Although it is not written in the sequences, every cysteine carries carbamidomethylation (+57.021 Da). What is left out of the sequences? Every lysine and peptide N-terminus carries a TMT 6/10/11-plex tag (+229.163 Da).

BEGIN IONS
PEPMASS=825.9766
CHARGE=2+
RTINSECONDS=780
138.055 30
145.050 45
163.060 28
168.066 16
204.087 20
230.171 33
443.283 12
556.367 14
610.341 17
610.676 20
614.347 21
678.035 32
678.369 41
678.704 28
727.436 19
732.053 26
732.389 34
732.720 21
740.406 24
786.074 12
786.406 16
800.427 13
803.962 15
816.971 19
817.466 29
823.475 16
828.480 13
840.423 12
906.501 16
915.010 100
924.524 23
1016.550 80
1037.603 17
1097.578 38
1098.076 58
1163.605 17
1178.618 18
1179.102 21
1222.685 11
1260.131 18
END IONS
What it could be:
1. AQNALTTTTGSK: likely
Interpreted peaks: 230.171 cleaved tag, 614.347 b4, 727.436 b5, 816.971 parent-18(2+), 817.466 parent-17(2+), 823.475 y6, 828.480 b6, 906.501 y7-18, 924.524 y7, 1037.603 y8, 1222.685 y10

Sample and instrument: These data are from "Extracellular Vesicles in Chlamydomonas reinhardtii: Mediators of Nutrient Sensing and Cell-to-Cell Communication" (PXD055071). Sample species: Chlamydomonas reinhardtii. Experimental condition: material: extracellular vesicles from culture medium. Peptides were produced with trypsin as the protease. Instrument: Orbitrap Fusion (fragmentation by HCD).